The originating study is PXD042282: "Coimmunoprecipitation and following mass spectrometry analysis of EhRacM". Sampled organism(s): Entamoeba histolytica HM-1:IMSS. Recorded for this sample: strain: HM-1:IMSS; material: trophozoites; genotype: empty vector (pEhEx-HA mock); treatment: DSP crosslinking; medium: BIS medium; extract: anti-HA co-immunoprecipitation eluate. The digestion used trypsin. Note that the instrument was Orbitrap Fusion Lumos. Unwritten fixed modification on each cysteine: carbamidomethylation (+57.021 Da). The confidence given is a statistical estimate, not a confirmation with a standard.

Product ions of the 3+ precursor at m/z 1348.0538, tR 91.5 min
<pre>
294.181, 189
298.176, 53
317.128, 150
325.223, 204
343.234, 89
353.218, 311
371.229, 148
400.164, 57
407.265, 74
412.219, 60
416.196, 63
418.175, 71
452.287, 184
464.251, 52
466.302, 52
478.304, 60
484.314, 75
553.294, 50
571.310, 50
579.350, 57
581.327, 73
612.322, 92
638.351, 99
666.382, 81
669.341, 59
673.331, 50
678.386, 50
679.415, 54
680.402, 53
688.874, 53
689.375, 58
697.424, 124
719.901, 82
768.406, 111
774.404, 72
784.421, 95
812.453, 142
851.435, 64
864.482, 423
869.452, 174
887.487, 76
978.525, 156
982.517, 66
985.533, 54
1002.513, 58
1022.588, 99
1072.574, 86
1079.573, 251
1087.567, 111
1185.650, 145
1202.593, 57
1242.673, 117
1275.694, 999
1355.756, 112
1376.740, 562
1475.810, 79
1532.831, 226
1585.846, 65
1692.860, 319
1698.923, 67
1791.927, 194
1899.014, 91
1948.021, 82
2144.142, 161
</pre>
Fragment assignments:
| m/z | ion |
|---|---|
| 294.181 | y2 |
| 298.176 | internal VTP |
| 317.128 | internal VCG |
| 343.234 | a4 |
| 353.218 | b4-H2O |
| 371.229 | b4 |
| 407.265 | y3 |
| 412.219 | internal PVTN |
| 416.196 | internal GVVC |
| 418.175 | internal CGVT |
| 452.287 | internal PVGVV |
| 466.302 | b5-H2O |
| 478.304 | y4 |
| 484.314 | b5 |
| 571.310 | internal PTSTAI |
| 579.350 | y5 |
| 581.327 | b6-NH3 |
| 638.351 | y12++ |
| 666.382 | y6 |
| 679.415 | b7-H2O |
| 680.402 | b7-NH3 |
| 688.874 | y13++ |
| 689.375 | y13++ M+1 |
| 697.424 | b7 |
| 812.453 | b8 |
| 864.482 | y8 |
| 978.525 | y9 |
| 1022.588 | b10 |
| 1072.574 | y21++ |
| 1079.573 | y10 |
| 1185.650 | b11 |
| 1242.673 | b12 |
| 1275.694 | y12 |
| 1355.756 | b13 |
| 1376.740 | y13 |
| 1475.810 | y14 |
| 1532.831 | y15 |
| 1585.846 | b15 |
| 1692.860 | y16 |
| 1698.923 | b16 |
| 1791.927 | y17 |
| 1899.014 | b18 |
| 1948.021 | y19 |
| 2144.142 | y21 |
Sequence: TVGIINVDPLYGITEIAEPVGVVCGVTPVTNPTSTAIFK
Est. probability: 0.99
Chemical formula: C183H297N43O57S
Calculated monoisotopic mass: 4041.1384 Da
Share of listed intensity explained: 80%
Bonds covered: 26 of 38
Observed mass: 4041.140 Da
Stretches of unproven order: T1-I4, N6-V7, P9-L10, T14-E15, A17-E18, P19-V20, G21-V22, P28-V29, P32-T33, F38-K39